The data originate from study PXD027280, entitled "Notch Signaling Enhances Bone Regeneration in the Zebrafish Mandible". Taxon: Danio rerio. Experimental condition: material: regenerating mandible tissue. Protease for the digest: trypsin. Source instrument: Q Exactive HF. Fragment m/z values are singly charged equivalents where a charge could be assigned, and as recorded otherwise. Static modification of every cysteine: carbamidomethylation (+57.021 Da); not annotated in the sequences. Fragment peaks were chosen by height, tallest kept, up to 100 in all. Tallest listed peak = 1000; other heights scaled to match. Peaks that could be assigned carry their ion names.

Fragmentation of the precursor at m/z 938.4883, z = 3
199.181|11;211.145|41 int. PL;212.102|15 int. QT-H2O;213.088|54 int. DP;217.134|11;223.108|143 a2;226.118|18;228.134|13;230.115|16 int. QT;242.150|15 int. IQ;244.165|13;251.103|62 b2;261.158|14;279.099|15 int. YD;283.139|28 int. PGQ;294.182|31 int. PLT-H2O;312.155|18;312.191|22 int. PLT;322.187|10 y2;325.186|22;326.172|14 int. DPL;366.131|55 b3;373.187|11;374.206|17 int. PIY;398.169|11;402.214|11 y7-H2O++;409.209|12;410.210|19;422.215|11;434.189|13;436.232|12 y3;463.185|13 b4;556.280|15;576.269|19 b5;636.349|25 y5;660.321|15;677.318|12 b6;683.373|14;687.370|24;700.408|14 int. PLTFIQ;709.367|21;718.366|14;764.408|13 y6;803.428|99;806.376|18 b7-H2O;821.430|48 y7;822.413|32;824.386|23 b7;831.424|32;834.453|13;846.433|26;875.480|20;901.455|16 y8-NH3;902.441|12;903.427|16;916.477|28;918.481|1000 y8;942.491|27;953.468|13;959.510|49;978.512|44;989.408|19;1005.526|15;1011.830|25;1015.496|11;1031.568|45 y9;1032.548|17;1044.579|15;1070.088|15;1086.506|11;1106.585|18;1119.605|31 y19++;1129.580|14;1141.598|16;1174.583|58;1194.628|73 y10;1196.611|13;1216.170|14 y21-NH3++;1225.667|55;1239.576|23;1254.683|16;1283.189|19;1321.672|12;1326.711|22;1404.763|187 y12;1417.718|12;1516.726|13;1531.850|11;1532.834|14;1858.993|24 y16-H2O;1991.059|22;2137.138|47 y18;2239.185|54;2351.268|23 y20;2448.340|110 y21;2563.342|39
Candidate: SYDPLTFIQTDKPIYIPGQTVNFR
Confidence: secure, 99%
PTMs: none
Intensity explained: 65%
Bond coverage: 15 of 23
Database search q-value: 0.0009
Protein: Alpha-2-macroglobulin (a2m2h, A0A8M1QLT2)
Protein's organism: Danio rerio
Order not shown by the fragments: S1-Y2, I8-K12, P13-I14, T20-V21, F23-R24